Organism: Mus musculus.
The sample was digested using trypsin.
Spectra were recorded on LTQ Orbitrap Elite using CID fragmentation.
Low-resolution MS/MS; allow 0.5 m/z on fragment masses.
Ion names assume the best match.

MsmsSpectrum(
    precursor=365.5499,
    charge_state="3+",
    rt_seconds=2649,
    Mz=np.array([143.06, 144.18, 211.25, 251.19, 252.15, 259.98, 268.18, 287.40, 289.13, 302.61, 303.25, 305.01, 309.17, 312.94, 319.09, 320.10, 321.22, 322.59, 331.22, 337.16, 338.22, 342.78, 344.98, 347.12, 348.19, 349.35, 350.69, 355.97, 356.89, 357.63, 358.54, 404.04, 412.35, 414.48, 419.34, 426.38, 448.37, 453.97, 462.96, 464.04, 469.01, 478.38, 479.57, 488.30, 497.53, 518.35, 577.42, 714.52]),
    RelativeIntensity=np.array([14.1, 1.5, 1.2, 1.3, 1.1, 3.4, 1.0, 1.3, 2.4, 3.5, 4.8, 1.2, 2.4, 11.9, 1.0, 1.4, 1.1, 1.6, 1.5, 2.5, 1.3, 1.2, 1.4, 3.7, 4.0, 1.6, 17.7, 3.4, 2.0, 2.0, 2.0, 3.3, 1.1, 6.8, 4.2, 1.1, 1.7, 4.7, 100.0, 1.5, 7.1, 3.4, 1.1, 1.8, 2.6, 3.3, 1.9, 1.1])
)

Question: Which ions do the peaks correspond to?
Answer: y4 (478.38) | y7^2 (414.48) | y8^2 (462.96) | b4 (518.35) | b4^2 (259.98) | a1 (143.06) | y4+i (479.57)

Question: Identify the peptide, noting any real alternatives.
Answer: (+57.02)-IPLHVFSPK (85%)

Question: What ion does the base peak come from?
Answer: Identity of m/z 462.96: y8^2 - the last 8 residues (PLHVFSPK), charge 2+.

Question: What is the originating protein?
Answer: Isoform 2 of PDZ and LIM domain protein 5 (Pdlim5, Q8CI51-2), residues 310 to 318; it is shared, with other genes numbering 2.